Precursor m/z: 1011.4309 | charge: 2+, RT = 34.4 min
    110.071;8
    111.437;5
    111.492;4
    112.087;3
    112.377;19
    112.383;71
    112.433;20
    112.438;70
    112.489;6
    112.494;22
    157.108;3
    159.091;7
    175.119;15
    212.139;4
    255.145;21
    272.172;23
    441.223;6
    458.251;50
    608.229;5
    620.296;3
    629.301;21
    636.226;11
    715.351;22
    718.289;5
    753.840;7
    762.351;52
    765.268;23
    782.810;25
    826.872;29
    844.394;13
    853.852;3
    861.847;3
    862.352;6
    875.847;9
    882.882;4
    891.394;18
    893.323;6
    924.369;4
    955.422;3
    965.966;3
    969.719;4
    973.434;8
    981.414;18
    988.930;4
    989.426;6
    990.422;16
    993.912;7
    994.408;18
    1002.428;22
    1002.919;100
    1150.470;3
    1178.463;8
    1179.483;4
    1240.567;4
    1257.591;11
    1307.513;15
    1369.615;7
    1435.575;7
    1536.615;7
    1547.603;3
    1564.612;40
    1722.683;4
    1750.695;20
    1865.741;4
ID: (-17.03)-QEEEHEQREEQEWPR
P(correct): 0.99
Formula: C84H120N26O33
Mass error: -1.9 ppm
Share of listed intensity explained: 67%
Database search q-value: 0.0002
Measured neutral mass: 2020.847 Da
Order not shown by the fragments: Q1-E2
Fragment ions: 175.119 [y1], 272.172 [y2], 458.251 [y3], 715.351 [y5], 844.394 [y6], 973.434 [y7], 1257.591 [y9], 629.301 [y9^2], 762.351 [y11^2], 826.872 [y12^2], 891.394 [y13^2], 636.226 [b5], 765.268 [b6], 893.323 [b7], 1178.463 [b9], 1307.513 [b10], 1435.575 [b11], 718.289 [b11^2], 1564.612 [b12], 782.810 [b12^2], 1750.695 [b13], 875.847 [b13^2], 924.369 [b14^2], 157.108 [y1-18], 255.145 [y2-17], 441.223 [y3-17], 955.422 [y7-18], 1240.567 [y9-17], 620.296 [y9-18^2], 1369.615 [y10-17], 753.840 [y11-17^2], 882.882 [y13-17^2], 608.229 [a5], 1150.470 [a9], 1536.615 [a12], 1002.428 [parent-18^2], 1002.919 [parent-17^2], 110.071 [imm. H], 112.087 [imm. R-17], 159.091 [imm. W]

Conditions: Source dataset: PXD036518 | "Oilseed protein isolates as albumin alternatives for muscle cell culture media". Conditions of this sample: organism: Glycine max; material: soybean protein isolate; extract: alkaline extraction, acid precipitation, soluble at pH 7.2, ultrafiltration 3 kDa. Digestion: trypsin. For these measurements the instrument was Orbitrap Exploris 480 and fragmentation was done by HCD.